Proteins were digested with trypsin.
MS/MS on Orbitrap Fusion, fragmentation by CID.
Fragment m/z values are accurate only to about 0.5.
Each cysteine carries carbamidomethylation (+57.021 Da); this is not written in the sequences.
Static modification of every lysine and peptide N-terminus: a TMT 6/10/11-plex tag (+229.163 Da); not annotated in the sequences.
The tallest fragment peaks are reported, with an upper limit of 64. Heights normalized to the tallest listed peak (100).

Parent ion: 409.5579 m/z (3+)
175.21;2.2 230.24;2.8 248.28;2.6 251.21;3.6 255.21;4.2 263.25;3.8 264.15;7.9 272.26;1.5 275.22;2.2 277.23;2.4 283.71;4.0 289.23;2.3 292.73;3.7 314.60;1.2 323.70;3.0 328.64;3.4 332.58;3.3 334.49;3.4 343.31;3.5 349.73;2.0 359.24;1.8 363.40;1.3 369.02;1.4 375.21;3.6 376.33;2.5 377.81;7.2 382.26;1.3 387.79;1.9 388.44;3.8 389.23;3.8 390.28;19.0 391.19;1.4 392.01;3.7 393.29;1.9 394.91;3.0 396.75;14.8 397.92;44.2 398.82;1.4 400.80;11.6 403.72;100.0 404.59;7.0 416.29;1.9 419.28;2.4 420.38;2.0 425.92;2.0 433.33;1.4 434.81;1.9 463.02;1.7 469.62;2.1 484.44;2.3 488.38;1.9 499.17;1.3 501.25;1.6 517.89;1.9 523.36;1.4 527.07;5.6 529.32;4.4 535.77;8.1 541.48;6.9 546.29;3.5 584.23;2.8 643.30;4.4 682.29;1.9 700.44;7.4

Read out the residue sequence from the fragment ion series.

Precursor m/z 409.5579 at 3+ works out to 1225.652 Da neutral mass.

y series, reading in from the C-terminus, initial value water plus a proton (19.018):
y1 175.21: +156.19 = R
y2 289.23: +114.02 = N
y3 390.28: +101.05 = T
y5 584.23: +193.95 = a gap that could be G + H, or P + P
Last y -> MH+ (whole peptide): 642.43 = a gap (residues unknown)

b series, reading in from the N-terminus, initial value a proton (1.007):
b2 529.32: +528.31 = a gap that could be L/I + W, after taking off the terminal +229.16
b3 643.30: +113.98 = N
b4 700.44: +57.14 = G

Across the two ladders, b 700.44 to the complement of y 390.28: 136.95 = H

Together the steps give [528.31]NGHTNR, with each open stretch written as its mass.

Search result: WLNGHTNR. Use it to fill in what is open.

528.31: (tmt)-WL, 528.326 by calculation
Whole peptide: calculated 1225.652 Da, measured 1225.652.

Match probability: 99%
Interpreted peaks: 175.21 y(1); 289.23 y(2); 390.28 y(3); 264.15 y(4) 2+; 584.23 y(5); 292.73 y(5) 2+; 349.73 y(6) 2+; 529.32 b(2); 643.30 b(3); 700.44 b(4); 403.72 p-H2O 3+; 391.19 y(3) isotope